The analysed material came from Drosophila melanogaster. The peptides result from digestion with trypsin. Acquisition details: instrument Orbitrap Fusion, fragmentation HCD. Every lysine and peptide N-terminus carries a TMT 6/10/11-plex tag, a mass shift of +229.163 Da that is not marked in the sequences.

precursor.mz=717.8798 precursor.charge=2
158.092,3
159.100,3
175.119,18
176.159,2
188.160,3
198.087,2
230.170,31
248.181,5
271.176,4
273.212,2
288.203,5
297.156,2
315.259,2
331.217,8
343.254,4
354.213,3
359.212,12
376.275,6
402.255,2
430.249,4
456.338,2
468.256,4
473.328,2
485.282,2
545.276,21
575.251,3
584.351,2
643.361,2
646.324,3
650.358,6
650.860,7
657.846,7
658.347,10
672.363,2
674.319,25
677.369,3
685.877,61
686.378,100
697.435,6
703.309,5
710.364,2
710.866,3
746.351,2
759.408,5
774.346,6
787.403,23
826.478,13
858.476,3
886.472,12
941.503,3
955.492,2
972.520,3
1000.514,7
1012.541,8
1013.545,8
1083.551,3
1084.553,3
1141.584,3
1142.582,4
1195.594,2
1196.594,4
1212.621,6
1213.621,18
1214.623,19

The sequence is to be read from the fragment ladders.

A precursor at m/z 717.8798 with charge 2+ means a neutral mass of 1433.745 Da.

b ladder, read from the N-terminal end, beginning with a proton (1.007):
b1 359.212: +358.205 = E with the terminal +229.16
b2 430.249: +71.037 = A
b3 545.276: +115.027 = D
b4 674.319: +129.043 = E
b5 787.403: +113.084 = L/I
b6 886.472: +99.069 = V
b7 1000.514: +114.042 = N
From the last b ion to the whole peptide (MH+ - H2O): 416.23 = a stretch that the mass alone does not identify

Sequence with mass gaps: EADELVN[416.23 Da]. Leu and Ile weigh the same, so both are written L.

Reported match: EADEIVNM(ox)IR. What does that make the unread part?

416.23 = M(ox)IR (calculated 416.221)
Total: 1433.739 Da calculated, 1433.745 Da from the precursor.

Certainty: near certain
Assigned peaks: 175.12 (y1 +R), 288.20 (y2 +I), 359.21 (b1 +E), 430.25 (b2 +A), 545.28 (b3 +D), 674.32 (b4 +E), 787.40 (b5 +I), 886.47 (b6 +V), 1000.51 (b7 +N), 158.09 (y1-NH3), 271.18 (y2-NH3), 485.28 (y4-CH4SO), 584.35 (y5-CH4SO), 697.44 (y6-CH4SO), 826.48 (y7-CH4SO), 941.50 (y8-CH4SO), 1012.54 (y9-CH4SO), 1083.55 (b8-CH4SO), 331.22 (a1), 402.26 (a2), 646.32 (a4), 759.41 (a5), 858.48 (a6), 972.52 (a7), 685.88 (prec-CH4SO(2+)), 230.17 (cleaved tag), 686.38 (prec-CH4SO(2+) M+1), 1013.55 (y9-CH4SO M+1), 1084.55 (b8-CH4SO M+1)